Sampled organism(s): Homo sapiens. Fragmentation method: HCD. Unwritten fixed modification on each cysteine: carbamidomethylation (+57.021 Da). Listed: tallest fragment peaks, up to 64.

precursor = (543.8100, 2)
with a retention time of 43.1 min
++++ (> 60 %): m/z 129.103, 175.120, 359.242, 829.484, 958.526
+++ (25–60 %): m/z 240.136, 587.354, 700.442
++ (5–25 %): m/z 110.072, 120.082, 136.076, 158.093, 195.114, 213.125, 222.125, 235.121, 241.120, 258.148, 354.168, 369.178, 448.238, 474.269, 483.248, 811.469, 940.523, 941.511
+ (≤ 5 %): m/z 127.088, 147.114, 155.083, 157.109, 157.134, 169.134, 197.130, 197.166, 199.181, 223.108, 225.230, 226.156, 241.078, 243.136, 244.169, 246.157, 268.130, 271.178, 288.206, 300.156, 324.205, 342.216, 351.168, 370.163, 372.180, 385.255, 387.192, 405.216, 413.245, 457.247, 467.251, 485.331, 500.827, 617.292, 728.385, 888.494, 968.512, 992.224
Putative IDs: {"KEELIDAIR": 0.65, "KEEIIDAIR": 0.25}
Fragment matches for the leading candidate:
  359.242 y3
  958.526 y8
  829.484 y7
  175.120 y1
  700.442 y6
  587.354 y5
  240.136 b2-18
  474.269 y4
  811.469 y7-18
  158.093 y1-17
  258.148 b2
  941.511 y8-17
  448.238 b8-17^2+
  940.523 y8-18
  241.120 b2-17
  369.178 b3-18
  483.248 b4-17
  354.168 internal-EEL-18
  243.136 internal-EL
  370.163 b3-17
  288.206 y2
  457.247 y4-17
  372.180 internal-EEL
  413.245 internal-LIDA
  728.385 b6
  300.156 internal-IDA
  387.192 b3
  271.178 y2-17
  342.216 y3-17
  157.109 y1-18